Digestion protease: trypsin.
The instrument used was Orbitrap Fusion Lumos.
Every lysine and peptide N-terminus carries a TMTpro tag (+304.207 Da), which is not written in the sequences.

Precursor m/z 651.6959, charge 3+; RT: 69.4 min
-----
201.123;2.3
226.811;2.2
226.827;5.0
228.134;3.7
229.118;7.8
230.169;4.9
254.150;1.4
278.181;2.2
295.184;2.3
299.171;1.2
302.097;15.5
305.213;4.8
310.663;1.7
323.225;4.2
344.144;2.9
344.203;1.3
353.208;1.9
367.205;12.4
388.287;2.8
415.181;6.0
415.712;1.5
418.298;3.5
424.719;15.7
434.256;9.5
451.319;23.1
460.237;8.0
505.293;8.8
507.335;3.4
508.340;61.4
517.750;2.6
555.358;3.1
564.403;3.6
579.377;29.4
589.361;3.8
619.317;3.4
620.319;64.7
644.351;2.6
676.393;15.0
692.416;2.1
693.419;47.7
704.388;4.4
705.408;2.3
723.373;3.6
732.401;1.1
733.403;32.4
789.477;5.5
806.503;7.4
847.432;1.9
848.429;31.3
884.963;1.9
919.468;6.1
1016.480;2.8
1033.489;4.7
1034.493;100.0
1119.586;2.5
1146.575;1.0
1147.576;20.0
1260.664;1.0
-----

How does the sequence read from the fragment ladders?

Neutral precursor mass: 1952.066 Da, from m/z 651.6959 at charge 3+.

y ladder as read from the C-terminus, with water plus a proton (19.018) as the base:
y1 451.319: +432.301 = K(+304.21)
y2 508.340: +57.021 = G
y3 579.377: +71.037 = A
y4 693.419: +114.042 = N
y5 806.503: +113.084 = L/I
End of the y ladder to MH+: 1146.57 = a gap, not read here

b ladder, starting at 1.007 for a proton, read from the N-terminus:
b1 434.256: +433.249 = E with the terminal +304.21
b2 505.293: +71.037 = A
b3 620.319: +115.026 = D
b4 733.403: +113.084 = L/I
b5 848.429: +115.026 = D
b6 919.468: +71.039 = A
b7 1034.493: +115.025 = D
b8 1147.576: +113.083 = L/I
b9 1260.664: +113.088 = L/I

Peptide matched to the spectrum: EADIDADLINAGK, computed mass 1952.071 Da. Note that the steps do not separate L from I.

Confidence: confident, 99%
Identified fragments: int(DI-CO) (201.12) | int(IN) (228.13) | int(DI) (229.12) | int(INA) (299.17) | int(DAD) (302.10) | whole tag (305.21) | int(DID) (344.14) | int(ADID) (415.18) | b1 (434.26) | y1 (451.32) | b2 (505.29) | y2 (508.34) | y3 (579.38) | b3 (620.32) | y4-NH3 (676.39) | y4 (693.42) | a4 (705.41) | b4 (733.40) | y5-NH3 (789.48) | y5 (806.50) | b5 (848.43) | b6 (919.47) | b7-H2O (1016.48) | b7 (1034.49) | a8 (1119.59) | b8 (1147.58) | b9 (1260.66)